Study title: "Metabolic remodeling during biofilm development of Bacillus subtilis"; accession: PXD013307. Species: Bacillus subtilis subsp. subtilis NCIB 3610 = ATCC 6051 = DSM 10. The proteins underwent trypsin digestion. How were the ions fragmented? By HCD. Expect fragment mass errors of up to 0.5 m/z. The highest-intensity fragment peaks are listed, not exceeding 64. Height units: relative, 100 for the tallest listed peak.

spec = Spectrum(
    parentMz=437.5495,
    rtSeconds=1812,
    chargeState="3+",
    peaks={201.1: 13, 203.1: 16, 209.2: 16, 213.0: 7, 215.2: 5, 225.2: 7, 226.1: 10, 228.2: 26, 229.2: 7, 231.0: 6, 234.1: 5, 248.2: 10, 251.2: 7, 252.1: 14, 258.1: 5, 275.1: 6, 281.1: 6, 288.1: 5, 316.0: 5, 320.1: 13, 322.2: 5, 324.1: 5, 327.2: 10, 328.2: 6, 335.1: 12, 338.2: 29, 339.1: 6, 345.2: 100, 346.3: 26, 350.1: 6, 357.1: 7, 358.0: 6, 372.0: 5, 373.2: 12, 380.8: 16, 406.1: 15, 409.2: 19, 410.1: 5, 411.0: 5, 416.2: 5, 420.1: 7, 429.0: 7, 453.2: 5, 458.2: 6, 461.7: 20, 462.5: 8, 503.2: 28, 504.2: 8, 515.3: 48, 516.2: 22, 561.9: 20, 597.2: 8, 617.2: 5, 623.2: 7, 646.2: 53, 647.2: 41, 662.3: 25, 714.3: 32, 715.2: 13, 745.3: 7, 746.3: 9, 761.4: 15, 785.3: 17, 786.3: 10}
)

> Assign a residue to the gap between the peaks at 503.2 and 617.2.
A residue mass of 114.0, that of asparagine (N), matches the observed gap of 114.0.

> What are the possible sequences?
GMSLHAPNPAGMK
Match confidence: 99%

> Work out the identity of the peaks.
* 252.1 = y5^2+
* 335.1 = y3
* 406.1 = y4
* 461.7 = y9^2+
* 503.2 = y5
* 504.2 = y5 13C
* 561.9 = y11^2+
* 597.2 = b6
* 617.2 = y6
* 714.3 = y7
* 715.2 = y7 13C
* 785.3 = y8
* 786.3 = y8 13C

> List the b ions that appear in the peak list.
b6.

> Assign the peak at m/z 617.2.
The annotation at m/z 617.2 is y6, which stands for the last 6 residues (NPAGMK), charge 1+.

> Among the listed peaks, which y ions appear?
y3, y4, y5, y6, y7, y8, y9 and y11.